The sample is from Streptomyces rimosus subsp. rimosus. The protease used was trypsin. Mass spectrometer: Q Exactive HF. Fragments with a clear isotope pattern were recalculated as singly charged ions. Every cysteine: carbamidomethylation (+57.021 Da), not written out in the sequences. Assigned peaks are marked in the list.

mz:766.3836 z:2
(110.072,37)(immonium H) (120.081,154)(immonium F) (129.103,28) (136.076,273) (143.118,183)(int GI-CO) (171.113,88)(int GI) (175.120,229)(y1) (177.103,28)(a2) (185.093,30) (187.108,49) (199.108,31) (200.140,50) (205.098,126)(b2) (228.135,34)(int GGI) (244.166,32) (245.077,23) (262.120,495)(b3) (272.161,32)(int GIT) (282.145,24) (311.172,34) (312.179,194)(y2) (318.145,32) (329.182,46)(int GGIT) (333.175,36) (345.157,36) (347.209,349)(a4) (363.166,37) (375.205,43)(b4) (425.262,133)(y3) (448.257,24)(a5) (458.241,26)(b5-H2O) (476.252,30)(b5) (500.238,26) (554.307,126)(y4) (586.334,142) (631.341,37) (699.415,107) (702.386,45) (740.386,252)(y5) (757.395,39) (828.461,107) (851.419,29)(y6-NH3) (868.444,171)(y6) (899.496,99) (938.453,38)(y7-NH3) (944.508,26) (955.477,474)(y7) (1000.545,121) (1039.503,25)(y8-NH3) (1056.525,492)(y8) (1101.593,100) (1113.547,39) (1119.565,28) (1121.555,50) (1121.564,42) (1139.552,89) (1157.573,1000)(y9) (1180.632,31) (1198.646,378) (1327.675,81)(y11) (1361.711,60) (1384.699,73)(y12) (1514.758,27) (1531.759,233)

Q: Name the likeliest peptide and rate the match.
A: FGGITTSQWEIHR, 0.99

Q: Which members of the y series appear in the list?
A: y1, y2, y3, y4, y5, y6, y7, y8, y9, y11 and y12.

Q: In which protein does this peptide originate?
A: Phosphoenolpyruvate carboxylase (ppc, A0ABY3Z4W4), residues 583 to 595.

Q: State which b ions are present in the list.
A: b2, b3, b4 and b5.